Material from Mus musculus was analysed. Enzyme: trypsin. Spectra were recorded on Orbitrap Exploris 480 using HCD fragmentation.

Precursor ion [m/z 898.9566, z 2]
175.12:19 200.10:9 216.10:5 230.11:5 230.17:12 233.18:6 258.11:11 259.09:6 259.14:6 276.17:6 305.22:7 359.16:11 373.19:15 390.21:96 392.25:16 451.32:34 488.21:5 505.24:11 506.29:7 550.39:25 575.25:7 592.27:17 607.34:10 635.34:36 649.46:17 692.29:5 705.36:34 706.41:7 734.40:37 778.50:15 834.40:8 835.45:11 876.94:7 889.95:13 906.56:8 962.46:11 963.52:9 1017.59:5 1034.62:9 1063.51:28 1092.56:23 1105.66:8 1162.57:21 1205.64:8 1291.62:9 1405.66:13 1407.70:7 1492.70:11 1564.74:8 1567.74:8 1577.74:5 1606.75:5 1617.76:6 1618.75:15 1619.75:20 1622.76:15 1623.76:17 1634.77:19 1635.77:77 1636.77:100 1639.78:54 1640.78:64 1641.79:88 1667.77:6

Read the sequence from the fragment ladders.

From precursor m/z 898.9566 and charge 2+, the neutral mass comes to 1795.899 Da.

In the y series, reading runs from the C-terminus and begins at water plus a proton (19.018):
y1 175.12: +156.10 = R
y2 276.17: +101.05 = T
y3 390.21: +114.04 = N
y4 505.24: +115.03 = D
y5 592.27: +87.03 = S
y6 705.36: +113.09 = L/I
y7 834.40: +129.04 = E
y8 962.46: +128.06 = Q
y9 1063.51: +101.05 = T
y10 1162.57: +99.06 = V
y11 1291.62: +129.05 = E
y12 1405.66: +114.04 = N
Step from the last y ion to MH+: 391.25 = S with the terminal +304.21

The b ions, taken from the N-terminus, build up from a proton (1.007):
b1 392.25: +391.24 = S with the terminal +304.21
b2 506.29: +114.04 = N
b3 635.34: +129.05 = E
b4 734.40: +99.06 = V
b5 835.45: +101.05 = T
b6 963.52: +128.07 = Q
b7 1092.56: +129.04 = E
b8 1205.64: +113.08 = L/I
b10 1407.70: +202.06 = possibly A + M, or C + V, or D + S
MH+ less water exceeds the last b ion by 371.20, corresponding to a gap, left open

Result: [+304.2071]-SNEVTQEISDNTR, 1795.887 Da (calculated). The ladders do not distinguish L from I.

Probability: 99%
Interpreted peaks: 175.12: y_1, 216.10: internal-NT, 230.11: internal-TQ, 258.11: internal-QE, 259.14: y_2-NH3, 276.17: y_2, 305.22: intact tag, 359.16: internal-TQE, 373.19: y_3-NH3, 390.21: y_3, 392.25: b_1, 488.21: y_4-NH3, 505.24: y_4, 506.29: b_2, 575.25: y_5-NH3, 592.27: y_5, 607.34: a_3, 635.34: b_3, 705.36: y_6, 706.41: a_4, 734.40: b_4, 834.40: y_7, 835.45: b_5, 889.95: parent-H2O²⁺, 962.46: y_8, 963.52: b_6, 1063.51: y_9, 1092.56: b_7, 1162.57: y_10, 1205.64: b_8, 1291.62: y_11, 1405.66: y_12, 1407.70: b_10